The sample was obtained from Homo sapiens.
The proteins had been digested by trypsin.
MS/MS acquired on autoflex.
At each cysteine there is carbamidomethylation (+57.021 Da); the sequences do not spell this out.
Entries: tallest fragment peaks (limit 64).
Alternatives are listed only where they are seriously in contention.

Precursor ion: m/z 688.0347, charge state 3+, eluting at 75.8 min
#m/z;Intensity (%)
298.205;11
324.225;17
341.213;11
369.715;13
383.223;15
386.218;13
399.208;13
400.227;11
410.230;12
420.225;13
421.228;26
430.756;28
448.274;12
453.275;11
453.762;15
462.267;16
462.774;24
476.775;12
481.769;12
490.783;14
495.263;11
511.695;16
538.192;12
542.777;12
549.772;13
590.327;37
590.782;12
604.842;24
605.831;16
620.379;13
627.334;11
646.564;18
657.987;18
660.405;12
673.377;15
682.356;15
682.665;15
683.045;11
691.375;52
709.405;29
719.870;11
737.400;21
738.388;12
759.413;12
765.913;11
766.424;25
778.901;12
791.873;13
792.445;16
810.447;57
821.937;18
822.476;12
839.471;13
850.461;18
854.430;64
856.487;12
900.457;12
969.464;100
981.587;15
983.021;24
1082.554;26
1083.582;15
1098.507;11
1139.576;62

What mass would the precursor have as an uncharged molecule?
2061.082 Da, from (m/z − 1.00728) × 3.

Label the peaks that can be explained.
324.225  internal PLL
420.225  y3
453.275  b8-H2O^2
453.762  b8-NH3^2
462.267  b8^2
481.769  b9-H2O^2
490.783  b9^2
590.327  y5
604.842  b11^2
673.377  y6-H2O
682.356  parent-NH3^3
691.375  y6
709.405  b6
792.445  b7-H2O
810.447  b7
821.937  b15^2
854.430  y7
969.464  y8
983.021  y17^2
1082.554  y9
1139.576  y10

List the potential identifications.
PCKPLLTLGLDYTGISWK, firm

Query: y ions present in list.
y3, y5, y6, y7, y8, y9, y10 and y17.

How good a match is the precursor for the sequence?
The expected m/z is 688.0396, making the error -7.1 ppm.

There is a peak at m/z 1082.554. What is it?
The ion y9 accounts for m/z 1082.554: the last 9 residues (LDYTGISWK), charge 1+.

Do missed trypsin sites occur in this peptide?
The peptide contains none.